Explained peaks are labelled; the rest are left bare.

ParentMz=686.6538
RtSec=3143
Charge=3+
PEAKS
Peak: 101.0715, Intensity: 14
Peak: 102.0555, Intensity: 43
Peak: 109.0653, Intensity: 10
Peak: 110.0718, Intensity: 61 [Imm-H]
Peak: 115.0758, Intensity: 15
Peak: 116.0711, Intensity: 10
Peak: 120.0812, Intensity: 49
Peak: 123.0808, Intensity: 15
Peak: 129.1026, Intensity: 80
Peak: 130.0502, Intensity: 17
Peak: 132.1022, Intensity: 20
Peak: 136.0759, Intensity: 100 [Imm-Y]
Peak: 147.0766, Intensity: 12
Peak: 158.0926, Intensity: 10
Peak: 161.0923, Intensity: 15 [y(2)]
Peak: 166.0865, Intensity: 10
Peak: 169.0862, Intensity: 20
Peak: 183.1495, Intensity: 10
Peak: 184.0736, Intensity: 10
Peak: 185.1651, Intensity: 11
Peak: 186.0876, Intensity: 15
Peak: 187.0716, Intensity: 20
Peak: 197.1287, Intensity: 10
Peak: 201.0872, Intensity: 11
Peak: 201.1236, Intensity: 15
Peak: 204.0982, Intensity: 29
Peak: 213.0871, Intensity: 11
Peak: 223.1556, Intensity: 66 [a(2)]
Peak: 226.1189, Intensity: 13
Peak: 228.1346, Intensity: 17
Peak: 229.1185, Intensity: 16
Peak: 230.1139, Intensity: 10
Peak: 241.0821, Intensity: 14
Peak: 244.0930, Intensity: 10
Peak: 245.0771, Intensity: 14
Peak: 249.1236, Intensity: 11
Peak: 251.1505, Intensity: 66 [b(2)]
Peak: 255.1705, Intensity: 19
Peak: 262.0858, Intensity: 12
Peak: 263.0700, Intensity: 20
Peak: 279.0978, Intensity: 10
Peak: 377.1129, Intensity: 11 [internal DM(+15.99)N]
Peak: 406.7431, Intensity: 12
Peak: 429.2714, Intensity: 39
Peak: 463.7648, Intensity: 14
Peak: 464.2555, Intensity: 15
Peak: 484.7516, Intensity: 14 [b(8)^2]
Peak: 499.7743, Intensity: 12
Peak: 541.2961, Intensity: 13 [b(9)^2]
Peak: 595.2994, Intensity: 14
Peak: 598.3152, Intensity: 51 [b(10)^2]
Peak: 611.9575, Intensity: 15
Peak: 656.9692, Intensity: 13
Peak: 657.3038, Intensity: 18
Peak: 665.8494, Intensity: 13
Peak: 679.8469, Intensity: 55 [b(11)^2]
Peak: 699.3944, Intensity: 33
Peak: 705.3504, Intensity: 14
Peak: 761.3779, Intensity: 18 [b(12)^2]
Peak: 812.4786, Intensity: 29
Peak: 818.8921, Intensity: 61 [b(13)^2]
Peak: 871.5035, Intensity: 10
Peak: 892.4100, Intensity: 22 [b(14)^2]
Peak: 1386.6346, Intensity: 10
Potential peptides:
* HISPDRVYINYYDM(+15.99)NAA [almost certain]
PTMs: oxidation on M14 | Chemical formula: C91H132N24O29S | Calculated mass: 2056.9313 Da | Share of listed intensity explained: 38% | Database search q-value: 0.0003 | Taxon: Mus musculus | Order not shown by the fragments: H1-I2, S3-Y8

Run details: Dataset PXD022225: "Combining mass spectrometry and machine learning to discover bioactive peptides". Sampled organism(s): Mus musculus. Recorded for this sample: material: brain; strain: C57BL/KS; genotype: Lepr db/+; health: lean control; time: age 15 weeks. Keep in mind that nobody digested this sample with a protease before measuring it. Fragmentation = HCD.